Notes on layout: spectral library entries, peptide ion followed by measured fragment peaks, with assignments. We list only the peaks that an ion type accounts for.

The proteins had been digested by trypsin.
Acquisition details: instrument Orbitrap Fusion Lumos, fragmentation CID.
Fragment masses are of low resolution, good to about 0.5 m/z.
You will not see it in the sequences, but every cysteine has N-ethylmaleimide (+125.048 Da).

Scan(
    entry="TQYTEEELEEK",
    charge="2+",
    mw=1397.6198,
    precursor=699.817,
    mz=np.array([1169.49, 1006.37, 230.21, 690.71, 647.14, 905.17, 776.20, 393.10, 518.16, 752.22, 1151.52, 405.14, 387.10, 1123.43, 649.13, 640.31, 623.25, 494.21, 994.24, 1252.25, 276.19, 1253.32, 995.18, 476.15, 881.19]),
    intensity=np.array([100, 27, 15, 14, 9, 9, 8, 6, 6, 6, 5, 4, 4, 4, 4, 3, 3, 3, 3, 2, 2, 2, 2, 2, 2]),
    annotation=["y9+", "y8+", "b2+", "precursor-H2O++", "y5+", "y7+", "y6+", "b3+", "y4+", "b6+", "y9-H2O+", "y3+", "y3-H2O+", "b9+", "y10++", "y10-H2O++", "b5+", "b4+", "b8+", "b10+", "y2+", "b10+ isotope", "b8+ isotope", "b4-H2O+", "b7+"]
)
Confidence: near certain, 99%